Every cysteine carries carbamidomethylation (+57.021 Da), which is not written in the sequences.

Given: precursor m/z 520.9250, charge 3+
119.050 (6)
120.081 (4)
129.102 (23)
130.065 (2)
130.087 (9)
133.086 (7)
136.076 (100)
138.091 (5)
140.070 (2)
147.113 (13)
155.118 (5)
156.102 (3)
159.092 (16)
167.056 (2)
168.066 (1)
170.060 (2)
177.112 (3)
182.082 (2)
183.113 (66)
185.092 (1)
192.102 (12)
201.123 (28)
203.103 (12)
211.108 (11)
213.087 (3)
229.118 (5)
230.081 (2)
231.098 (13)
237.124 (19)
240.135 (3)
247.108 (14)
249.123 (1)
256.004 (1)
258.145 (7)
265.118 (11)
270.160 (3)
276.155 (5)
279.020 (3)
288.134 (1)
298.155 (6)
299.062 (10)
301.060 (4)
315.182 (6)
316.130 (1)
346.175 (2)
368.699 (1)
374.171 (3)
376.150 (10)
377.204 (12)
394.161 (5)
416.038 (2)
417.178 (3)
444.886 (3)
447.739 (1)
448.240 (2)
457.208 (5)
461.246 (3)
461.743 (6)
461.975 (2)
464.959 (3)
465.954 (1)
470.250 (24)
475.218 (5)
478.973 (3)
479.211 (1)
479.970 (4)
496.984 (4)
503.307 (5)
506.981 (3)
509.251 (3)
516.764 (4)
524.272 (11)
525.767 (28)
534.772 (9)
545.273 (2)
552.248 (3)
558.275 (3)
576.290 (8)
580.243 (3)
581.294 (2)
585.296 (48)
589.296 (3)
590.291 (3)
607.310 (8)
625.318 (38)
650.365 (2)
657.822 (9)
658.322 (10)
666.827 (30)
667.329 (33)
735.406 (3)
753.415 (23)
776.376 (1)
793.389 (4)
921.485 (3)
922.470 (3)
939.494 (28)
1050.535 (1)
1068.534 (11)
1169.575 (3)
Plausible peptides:
- EVYTEWKTFTEK [confident, 99%]
Mods: none; Elemental formula: C73H105N15O23; Theoretical neutral mass: 1559.7508 Da; Mass error: +1.5 ppm; Explained intensity: 75%; Cleavages seen: 10 of 11; From protein: Transcription elongation factor A N-terminal and central domain-containing protein 2 (TCEANC2, Q96MN5); Residues: 102-113; Organism: Homo sapiens; Observed mass: 1559.753 Da; Residues whose order the peaks leave open: E1-V2
Labelled peaks: 120.081 is immonium F | 129.102 is y1-H2O | 130.087 is y1-NH3 | 136.076 is immonium Y | 147.113 is y1 | 159.092 is immonium W | 201.123 is a2 | 203.103 is int. TE-CO | 211.108 is b2-H2O | 213.087 is int. TE-H2O | 229.118 is b2 | 231.098 is int. TE | 237.124 is int. YT-CO | 247.108 is int. YT-H2O | 249.123 is int. TF | 258.145 is y2-H2O | 265.118 is int. YT | 276.155 is y2 | 288.134 is int. EW-CO | 315.182 is int. WK | 316.130 is int. EW | 368.699 is y6-NH3++ | 374.171 is b3-H2O | 376.150 is int. YTE-H2O | 377.204 is y3 | 394.161 is int. YTE | 417.178 is int. TEW | 444.886 is y10+++ | 461.246 is y7-H2O++ | 470.250 is y7++ | 475.218 is b4-H2O | 479.211 is int. TFTE | 524.272 is y4 | 525.767 is y8-H2O++ | 534.772 is y8++ | 545.273 is int. TEWK | 576.290 is y9-H2O++ | 580.243 is int. YTEW | 585.296 is y9++ | 607.310 is y5-H2O | 625.318 is y5 | 657.822 is y10-H2O++ | 658.322 is y10-H2O++ M+1 | 666.827 is y10++ | 667.329 is y10++ M+1 | 735.406 is y6-H2O | 753.415 is y6 | 921.485 is y7-H2O | 922.470 is y7-NH3 | 939.494 is y7 | 1050.535 is y8-H2O | 1068.534 is y8 | 1169.575 is y9

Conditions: Sample organism: Homo sapiens. Digested with trypsin. Peptide fragmentation: HCD.